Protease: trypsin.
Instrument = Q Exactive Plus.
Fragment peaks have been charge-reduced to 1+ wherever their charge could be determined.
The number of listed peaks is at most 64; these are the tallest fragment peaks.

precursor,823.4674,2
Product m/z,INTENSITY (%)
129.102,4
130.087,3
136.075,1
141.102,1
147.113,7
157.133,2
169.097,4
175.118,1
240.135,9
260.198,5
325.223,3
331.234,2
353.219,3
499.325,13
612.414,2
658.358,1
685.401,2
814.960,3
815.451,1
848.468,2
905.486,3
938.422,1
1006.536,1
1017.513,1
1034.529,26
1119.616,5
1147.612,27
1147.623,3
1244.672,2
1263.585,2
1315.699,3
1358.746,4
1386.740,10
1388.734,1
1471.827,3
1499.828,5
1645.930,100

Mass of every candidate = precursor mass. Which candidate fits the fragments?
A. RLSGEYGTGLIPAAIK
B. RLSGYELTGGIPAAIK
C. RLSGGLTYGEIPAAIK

C
Matches among the b and y ions: 12 for A, 12 for B and 15 for C.

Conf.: high, 99%
Assignments: y1-18 129.102 | y1-17 130.087 | imm Y 136.075 | int. PA-28 141.102 | y1 147.113 | int. PA 169.097 | int. PAA 240.135 | y2 260.198 | y3 331.234 | int. IPAA 353.219 | y5 499.325 | y6 612.414 | b13^2 658.358 | b7 685.401 | p-17^2 814.960 | b8 848.468 | b9 905.486 | a10 1006.536 | b10 1034.529 | a11 1119.616 | b11 1147.612 | b12 1244.672 | b13 1315.699 | y14-18 1358.746 | b14 1386.740 | y15-18 1471.827 | b15 1499.828 | p 1645.930